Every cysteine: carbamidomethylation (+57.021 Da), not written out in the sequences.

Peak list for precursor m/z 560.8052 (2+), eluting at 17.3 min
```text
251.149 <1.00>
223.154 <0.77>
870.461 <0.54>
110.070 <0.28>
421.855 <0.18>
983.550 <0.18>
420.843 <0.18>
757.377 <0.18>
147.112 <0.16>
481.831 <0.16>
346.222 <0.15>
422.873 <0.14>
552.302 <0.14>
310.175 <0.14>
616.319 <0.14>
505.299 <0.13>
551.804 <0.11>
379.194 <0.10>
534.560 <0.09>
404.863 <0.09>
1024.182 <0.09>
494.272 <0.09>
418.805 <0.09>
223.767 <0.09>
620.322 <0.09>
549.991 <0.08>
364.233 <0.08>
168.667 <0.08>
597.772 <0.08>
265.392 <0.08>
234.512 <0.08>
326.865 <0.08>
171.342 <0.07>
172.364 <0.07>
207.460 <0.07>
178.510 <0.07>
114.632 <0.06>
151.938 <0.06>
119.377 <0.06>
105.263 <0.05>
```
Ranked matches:
  HLLHDKTEK (almost certain)
PTMs: none
Elemental formula: C49H81N15O15
Monoisotopic mass: 1119.6037 Da
Share of listed intensity explained: 65%
Bond coverage: 6 of 8
Source protein: Carbamoyltransferase (Fjoh_3910, A5FCZ2)
Residues: 266-274
Neutral mass: 1119.596 Da
Stretches of unproven order: K6-E8
Fragment assignments:
ion	m/z
imm(H)	110.070
y1	147.112
a2	223.154
b2	251.149
b3-H2O	346.222
b3	364.233
y6 2+	379.194
int LHDK	494.272
y4	505.299
precursor-H2O 2+	551.804
precursor-H2O 2+ 13C	552.302
b5	616.319
y5	620.322
y6	757.377
y7	870.461
y8	983.550

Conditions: The sample originates from Flavobacterium johnsoniae UW101. Recorded for this sample: strain: UW101; material: soluble fraction; extract: SDS-PAGE gel bands, trypsin digest. Digest: trypsin. Instrument: Orbitrap Fusion Lumos.